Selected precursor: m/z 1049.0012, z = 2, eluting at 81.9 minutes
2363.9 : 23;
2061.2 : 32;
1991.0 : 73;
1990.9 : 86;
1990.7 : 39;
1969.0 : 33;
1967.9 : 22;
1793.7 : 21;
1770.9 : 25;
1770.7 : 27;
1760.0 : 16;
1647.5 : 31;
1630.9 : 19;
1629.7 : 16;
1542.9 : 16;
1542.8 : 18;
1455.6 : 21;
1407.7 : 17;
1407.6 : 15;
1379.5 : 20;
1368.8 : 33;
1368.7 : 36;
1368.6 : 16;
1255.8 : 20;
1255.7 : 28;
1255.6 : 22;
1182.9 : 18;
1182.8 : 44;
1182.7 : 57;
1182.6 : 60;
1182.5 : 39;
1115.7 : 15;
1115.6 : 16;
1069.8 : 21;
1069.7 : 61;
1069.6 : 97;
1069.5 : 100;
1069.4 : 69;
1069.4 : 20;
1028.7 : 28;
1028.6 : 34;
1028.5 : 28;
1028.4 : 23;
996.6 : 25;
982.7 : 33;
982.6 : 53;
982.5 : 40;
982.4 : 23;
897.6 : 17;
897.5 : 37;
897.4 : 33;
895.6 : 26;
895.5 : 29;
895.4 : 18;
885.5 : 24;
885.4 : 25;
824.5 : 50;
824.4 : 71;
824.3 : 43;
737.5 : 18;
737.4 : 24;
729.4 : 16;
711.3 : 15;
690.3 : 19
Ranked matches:
#1 [Carbamidomethyl]-APLESSSWLSSASFQDTAR [55%]
#2 APLE[Carbamidomethyl]SSSWLSSASFQDTAR [20%]
#3 none of these [25%]
Localization is not certain.
Fragment matches for the leading candidate:
711.3: b7-H2O
729.4: b7
737.4: y6
824.4: y7
895.5: y8
897.5: b8-H2O
982.6: y9
1028.6: b9
1069.5: y10
1115.6: b10
1182.6: y11
1255.7: b12-H2O
1368.7: y12
1455.6: y13
1542.8: y14
1629.7: y15
1969.0: y18

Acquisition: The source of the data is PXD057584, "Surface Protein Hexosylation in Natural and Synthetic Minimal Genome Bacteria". Species in the dataset: Mycoplasmoides genitalium G37 and Mycoplasma mycoides subsp. capri str. GM12. Recorded for this sample: strain: JCVI-Syn3A; material: membrane-enriched cell fraction; genotype: synthetic minimal genome; medium: SP4 medium with 3 mg/mL maltose; time: stationary phase; extract: trypsin/Lys-C digest, C18 cleanup. Protease: trypsin. Data acquired on LTQ Orbitrap Velos Pro. Fragment m/z values are accurate only to about 0.5.